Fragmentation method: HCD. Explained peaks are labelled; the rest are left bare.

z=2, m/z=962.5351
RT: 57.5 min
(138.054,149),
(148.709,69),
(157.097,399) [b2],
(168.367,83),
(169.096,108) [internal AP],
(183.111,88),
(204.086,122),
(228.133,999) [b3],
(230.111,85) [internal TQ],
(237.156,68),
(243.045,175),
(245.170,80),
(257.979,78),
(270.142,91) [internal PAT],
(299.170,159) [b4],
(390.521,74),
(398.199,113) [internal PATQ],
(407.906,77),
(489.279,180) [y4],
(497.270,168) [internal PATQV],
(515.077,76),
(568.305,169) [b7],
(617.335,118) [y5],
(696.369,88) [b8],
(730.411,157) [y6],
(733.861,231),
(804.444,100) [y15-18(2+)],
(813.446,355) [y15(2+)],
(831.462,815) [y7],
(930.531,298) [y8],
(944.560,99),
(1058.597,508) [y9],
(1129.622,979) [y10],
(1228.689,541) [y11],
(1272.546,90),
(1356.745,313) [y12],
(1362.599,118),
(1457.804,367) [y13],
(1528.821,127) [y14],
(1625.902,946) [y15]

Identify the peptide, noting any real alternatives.
GVAAPATQVAQVTLQSVQR - 0.99

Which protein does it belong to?
Plectin (PLEC, Q15149), residues 632 to 650.